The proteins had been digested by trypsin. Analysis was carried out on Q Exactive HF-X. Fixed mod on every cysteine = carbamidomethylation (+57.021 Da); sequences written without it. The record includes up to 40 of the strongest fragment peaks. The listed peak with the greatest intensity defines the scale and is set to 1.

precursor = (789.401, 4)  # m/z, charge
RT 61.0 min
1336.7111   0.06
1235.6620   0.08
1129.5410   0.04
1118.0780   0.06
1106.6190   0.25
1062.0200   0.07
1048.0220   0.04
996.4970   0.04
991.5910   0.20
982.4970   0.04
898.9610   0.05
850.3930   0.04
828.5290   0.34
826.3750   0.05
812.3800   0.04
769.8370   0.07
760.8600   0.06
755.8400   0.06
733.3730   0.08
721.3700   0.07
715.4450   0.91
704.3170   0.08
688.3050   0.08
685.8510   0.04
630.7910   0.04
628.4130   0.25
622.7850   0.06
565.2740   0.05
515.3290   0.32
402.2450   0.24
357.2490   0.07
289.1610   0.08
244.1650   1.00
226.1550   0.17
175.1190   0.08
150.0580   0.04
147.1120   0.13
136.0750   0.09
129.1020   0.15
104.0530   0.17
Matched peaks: 104.0530 -> immonium M, 150.0580 -> y(1), 565.2740 -> b(9)++, 685.8510 -> b(11)++, 721.3700 -> b(12)++, 898.9610 -> b(15)++, 982.4970 -> b(17)-NH3++, 1048.0220 -> b(18)++, 1129.5410 -> b(9)
Best match: EIHHSFQHLLQALNQPSNQLQLSVGNAM
Match probability: 0.60
Runners-up: none of these - 0.40
Neutral mass: 3153.575 Da